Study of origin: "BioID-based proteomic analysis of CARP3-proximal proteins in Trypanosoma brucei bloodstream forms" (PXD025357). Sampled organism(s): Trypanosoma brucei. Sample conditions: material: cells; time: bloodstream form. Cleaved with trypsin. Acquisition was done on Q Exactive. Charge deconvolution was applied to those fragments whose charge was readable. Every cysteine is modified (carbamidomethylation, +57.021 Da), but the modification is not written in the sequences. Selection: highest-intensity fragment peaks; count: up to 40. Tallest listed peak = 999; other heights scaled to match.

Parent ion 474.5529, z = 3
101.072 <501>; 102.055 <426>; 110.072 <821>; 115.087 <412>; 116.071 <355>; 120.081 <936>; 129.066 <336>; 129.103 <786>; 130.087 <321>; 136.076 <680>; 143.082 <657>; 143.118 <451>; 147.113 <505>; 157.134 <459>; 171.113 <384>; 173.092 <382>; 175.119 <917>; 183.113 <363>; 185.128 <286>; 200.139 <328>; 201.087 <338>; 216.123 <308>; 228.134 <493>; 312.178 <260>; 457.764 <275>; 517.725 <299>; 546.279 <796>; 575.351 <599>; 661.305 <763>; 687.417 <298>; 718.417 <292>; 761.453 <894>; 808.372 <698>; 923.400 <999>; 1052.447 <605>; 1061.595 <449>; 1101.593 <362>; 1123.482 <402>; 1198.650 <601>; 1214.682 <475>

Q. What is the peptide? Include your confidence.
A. GAVAAEDFDSFHR
Estimated confidence: firm

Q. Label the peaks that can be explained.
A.
m/z 175.119: y1
m/z 312.178: y2
m/z 546.279: y4
m/z 661.305: y5
m/z 808.372: y6
m/z 923.400: y7
m/z 1052.447: y8
m/z 1123.482: y9
m/z 129.066: b2
m/z 228.134: b3
m/z 517.725: y8-H2O++
m/z 101.072: a2
m/z 200.139: a3
m/z 115.087: int. AA-CO
m/z 143.082: int. AA
m/z 143.118: int. AV-CO
m/z 171.113: int. AV
m/z 173.092: int. AE-CO
m/z 201.087: int. AE
m/z 102.055: imm. E
m/z 110.072: imm. H
m/z 120.081: imm. F

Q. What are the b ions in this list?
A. b2 and b3.

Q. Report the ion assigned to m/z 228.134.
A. Ion: b3. m/z: 228.134. Corresponds to the first 3 residues (GAV), charge 1+.

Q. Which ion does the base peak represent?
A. Identity of m/z 923.400: y7 - the last 7 residues (DFDSFHR), charge 1+.